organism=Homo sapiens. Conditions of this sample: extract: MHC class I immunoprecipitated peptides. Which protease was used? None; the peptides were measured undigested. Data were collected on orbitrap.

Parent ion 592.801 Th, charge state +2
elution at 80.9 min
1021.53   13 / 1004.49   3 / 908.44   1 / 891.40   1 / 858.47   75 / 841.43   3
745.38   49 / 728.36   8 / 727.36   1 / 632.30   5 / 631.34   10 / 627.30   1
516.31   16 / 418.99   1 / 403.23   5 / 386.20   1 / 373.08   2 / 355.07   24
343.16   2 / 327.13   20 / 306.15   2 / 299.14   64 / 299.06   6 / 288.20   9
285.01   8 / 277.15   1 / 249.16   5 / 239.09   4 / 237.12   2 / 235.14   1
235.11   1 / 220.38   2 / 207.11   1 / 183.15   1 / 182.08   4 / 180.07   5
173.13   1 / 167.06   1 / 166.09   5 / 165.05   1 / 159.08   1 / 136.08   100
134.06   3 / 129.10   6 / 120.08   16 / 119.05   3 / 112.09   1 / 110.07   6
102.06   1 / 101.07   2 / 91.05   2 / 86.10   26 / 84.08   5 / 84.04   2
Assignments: 86.10 -> L/I immonium, 112.09 -> R-NH3 immonium, 136.08 -> Y immonium, 249.16 -> YL-CO internal, 277.15 -> YL internal, 288.20 -> y2, 299.14 -> a2, 327.13 -> b2, 343.16 -> LND internal, 386.20 -> y3-NH3, 403.23 -> y3, 516.31 -> y4, 631.34 -> y5, 728.36 -> y6-NH3, 745.38 -> y6, 841.43 -> y7-NH3, 858.47 -> y7, 1021.53 -> y8
Rank 1: YYLNDLDRI
ID confidence: confident
Not ruled out: none close
Chemical formula: C54H81N13O17; Share of listed intensity explained: 75%; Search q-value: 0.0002; Precursor neutral mass: 1183.587 Da